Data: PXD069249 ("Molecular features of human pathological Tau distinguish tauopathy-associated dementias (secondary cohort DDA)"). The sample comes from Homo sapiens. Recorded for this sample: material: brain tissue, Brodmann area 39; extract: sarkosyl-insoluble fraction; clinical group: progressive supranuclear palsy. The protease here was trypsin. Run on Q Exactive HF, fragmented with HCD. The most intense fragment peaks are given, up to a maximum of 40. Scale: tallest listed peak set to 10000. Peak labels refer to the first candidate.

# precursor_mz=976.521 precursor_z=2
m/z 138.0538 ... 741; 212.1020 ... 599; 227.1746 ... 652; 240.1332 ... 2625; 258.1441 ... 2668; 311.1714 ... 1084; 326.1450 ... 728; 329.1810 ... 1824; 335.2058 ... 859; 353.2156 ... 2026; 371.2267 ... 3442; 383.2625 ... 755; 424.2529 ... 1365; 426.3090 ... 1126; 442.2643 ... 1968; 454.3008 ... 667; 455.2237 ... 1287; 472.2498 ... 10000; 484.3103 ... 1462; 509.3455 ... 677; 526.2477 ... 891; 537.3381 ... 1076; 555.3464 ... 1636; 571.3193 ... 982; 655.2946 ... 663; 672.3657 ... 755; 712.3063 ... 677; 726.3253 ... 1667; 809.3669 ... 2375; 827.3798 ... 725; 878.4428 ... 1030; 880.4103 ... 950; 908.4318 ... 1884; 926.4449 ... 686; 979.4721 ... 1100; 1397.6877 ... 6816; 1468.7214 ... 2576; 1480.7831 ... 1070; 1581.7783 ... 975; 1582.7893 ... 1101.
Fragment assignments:
ion	m/z
y4	472.2498
y5	571.3193
y6	672.3657
y13	1397.6877
y14	1468.7214
b2	258.1441
b3	371.2267
b4	484.3103
b5	555.3464
b14	1480.7831
y4-NH3	455.2237
b2-H2O	240.1332
b3-H2O	353.2156
b5-H2O	537.3381
int PN	212.1020
int LI	227.1746
int VPN	311.1714
int PNN	326.1450
int KLIA	426.3090
int PVAEE	526.2477
int PVAEEE	655.2946
Proposed sequence: EKLIAPVAEEEATVPNNK
Conf.: fairly confident, 90%
Calculated monoisotopic mass: 1951.0262 Da
Share of listed intensity explained: 67%
Backbone bonds with an ion: 7 of 17
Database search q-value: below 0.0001
Species: Homo sapiens
Observed mass: 1951.027 Da
Order not shown by the fragments: E1-K2, P6-A12, P15-K18